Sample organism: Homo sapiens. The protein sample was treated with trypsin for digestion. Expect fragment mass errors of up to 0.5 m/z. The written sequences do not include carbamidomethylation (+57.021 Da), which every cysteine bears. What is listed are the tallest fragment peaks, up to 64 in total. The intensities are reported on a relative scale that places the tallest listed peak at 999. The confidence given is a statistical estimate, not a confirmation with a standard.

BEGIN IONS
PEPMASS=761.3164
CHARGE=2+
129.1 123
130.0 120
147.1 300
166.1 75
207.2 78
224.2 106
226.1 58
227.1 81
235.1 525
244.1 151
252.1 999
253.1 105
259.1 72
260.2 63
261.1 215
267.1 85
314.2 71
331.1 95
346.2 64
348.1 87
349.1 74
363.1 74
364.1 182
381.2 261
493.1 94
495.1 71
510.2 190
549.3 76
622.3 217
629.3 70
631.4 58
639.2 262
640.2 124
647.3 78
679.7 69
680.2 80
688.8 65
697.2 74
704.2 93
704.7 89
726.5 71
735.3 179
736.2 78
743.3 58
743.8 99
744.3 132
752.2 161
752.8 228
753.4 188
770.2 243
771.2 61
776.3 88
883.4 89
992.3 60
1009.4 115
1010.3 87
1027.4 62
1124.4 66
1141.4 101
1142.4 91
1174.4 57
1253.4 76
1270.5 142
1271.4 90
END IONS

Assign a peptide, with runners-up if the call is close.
{"NHEEEMKEFSNQ": "almost certain"}

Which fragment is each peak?
y1-H2O	129.1
y1	147.1
a2	224.2
b2-NH3	235.1
y2-NH3	244.1
b2	252.1
y2	261.1
y3-NH3	331.1
y3	348.1
b3-H2O	363.1
b3-NH3	364.1
b3	381.2
b4-NH3	493.1
y4	495.1
b4	510.2
b5-NH3	622.3
b10++	631.4
b5	639.2
b5 M+1	640.2
y11++	704.2
y6-NH3	735.3
y6-NH3 M+1	736.2
b6	770.2
b6 M+1	771.2
y7	883.4
b8-H2O	1009.4
b8	1027.4
y9-NH3	1124.4
y9	1141.4
y9 M+1	1142.4
b9	1174.4
y10-NH3	1253.4
y10	1270.5
y10 M+1	1271.4